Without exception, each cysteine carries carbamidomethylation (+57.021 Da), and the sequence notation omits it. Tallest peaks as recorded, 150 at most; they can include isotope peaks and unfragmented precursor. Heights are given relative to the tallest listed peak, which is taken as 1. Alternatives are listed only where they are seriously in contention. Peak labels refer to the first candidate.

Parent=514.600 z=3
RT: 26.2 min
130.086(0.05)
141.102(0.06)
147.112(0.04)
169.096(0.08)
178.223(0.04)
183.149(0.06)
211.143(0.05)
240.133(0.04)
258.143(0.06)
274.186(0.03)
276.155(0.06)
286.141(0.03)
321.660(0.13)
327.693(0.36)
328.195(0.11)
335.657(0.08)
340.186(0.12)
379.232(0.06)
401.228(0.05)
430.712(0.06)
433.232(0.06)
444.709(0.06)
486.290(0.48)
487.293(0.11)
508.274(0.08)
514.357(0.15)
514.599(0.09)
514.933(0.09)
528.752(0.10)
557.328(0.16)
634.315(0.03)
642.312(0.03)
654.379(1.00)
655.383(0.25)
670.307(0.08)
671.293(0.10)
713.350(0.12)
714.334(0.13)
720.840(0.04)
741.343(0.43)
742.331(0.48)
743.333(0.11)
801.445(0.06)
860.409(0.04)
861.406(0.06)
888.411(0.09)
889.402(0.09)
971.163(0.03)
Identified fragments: 130.09 (y1-NH3) | 141.10 (PA-CO internal) | 147.11 (y1) | 169.10 (PA internal) | 183.15 (PI-CO internal) | 211.14 (PI internal) | 258.14 (y2-H2O) | 276.16 (y2) | 327.69 (y6^2) | 328.20 (y6^2 isotope) | 335.66 (b6^2) | 340.19 (PIE internal) | 379.23 (PAPI internal) | 401.23 (y7^2) | 444.71 (b8^2) | 486.29 (y4) | 487.29 (y4 isotope) | 508.27 (PAPIE internal) | 514.60 (prec^3) | 514.93 (prec^3 isotope) | 528.75 (b10^2) | 557.33 (y5) | 642.31 (a6) | 654.38 (y6) | 655.38 (y6 isotope) | 670.31 (b6) | 713.35 (a7) | 741.34 (b7) | 801.45 (y7) | 888.41 (b8)
Best match: CRVNS[Dehydrated]AAFPAPIEK
Reliability: good, 85%
Next best: nothing close
Chemical formula: C68H108N20O19S
Calculated monoisotopic mass: 1540.7820 Da
Intensity explained: 73%
Bonds covered: 7 of 13
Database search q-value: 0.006
Measured neutral mass: 1540.778 Da

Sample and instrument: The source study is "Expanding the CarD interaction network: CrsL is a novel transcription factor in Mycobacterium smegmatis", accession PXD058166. The biological source of the sample is Mycolicibacterium smegmatis. Conditions of this sample: material: cells; genotype: ApeB-FLAG; treatment: anhydrotetracycline induction; dose: 10 ng/mL anhydrotetracycline; time: stationary phase (24 h); medium: Middlebrook 7H9 with 0.2% glycerol and 0.05% Tween 80; extract: anti-FLAG immunoprecipitation eluate. Proteolysis was carried out with trypsin. Fragmentation by HCD; spectra measured on Orbitrap Fusion Lumos.